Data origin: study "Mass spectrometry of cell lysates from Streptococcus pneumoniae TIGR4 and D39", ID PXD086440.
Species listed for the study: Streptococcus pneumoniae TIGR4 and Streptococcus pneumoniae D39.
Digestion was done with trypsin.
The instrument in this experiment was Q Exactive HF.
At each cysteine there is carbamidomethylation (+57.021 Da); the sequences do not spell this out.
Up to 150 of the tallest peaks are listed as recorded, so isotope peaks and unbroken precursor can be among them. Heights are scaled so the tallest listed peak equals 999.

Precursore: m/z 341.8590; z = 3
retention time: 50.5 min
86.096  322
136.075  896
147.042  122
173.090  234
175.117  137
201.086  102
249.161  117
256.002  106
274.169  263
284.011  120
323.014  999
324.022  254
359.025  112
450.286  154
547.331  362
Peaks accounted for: 175.12 = y1 +R | 450.29 = y3 +FK | 547.33 = y4 +P | 274.17 = y4 2+ | 249.16 = a2 | 173.09 = int(AE-CO) | 201.09 = int(AE) | 86.10 = immonium L/I | 136.08 = immonium Y
Peptide call: YIAEPFKR 0.90
Modifications: none
Theoretical neutral mass: 1022.5549 Da
Precursor mass error: +0.2 ppm
Matched intensity: 60%
Bond coverage: 3 of 7
Precursor neutral mass: 1022.555 Da
Order not fixed by the main ion series: Y1-E4, F6-K7